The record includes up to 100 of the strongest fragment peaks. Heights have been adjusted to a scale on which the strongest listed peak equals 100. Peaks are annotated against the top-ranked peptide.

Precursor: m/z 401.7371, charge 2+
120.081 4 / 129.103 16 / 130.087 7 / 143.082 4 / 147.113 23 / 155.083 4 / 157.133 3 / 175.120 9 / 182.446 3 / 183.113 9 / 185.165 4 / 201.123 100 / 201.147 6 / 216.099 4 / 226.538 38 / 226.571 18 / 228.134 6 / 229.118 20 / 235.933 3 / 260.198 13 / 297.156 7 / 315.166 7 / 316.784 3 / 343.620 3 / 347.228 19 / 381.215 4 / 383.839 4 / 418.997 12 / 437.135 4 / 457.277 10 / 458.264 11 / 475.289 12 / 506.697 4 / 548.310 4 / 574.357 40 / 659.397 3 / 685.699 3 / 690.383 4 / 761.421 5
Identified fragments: 147.11: y1 +K, 260.20: y2 +I, 347.23: y3 +S, 475.29: y4 +Q, 574.36: y5 +V, 229.12: b2 +DL, 129.10: y1-H2O, 130.09: y1-NH3, 457.28: y4-H2O, 458.26: y4-NH3, 201.12: a2, 216.10: int(QS), 228.13: int(VQ), 297.16: int(VQS-H2O), 315.17: int(VQS)
Call: DLVQSIK [0.98]
Calculated monoisotopic mass: 801.4596 Da | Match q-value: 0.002 | Order taken from the database: D1-L2

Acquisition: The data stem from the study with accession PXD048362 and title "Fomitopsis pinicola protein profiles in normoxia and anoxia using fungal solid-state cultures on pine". The sample is from Fomitopsis pinicola. Digest: trypsin. Spectra were acquired on Orbitrap Exploris 480.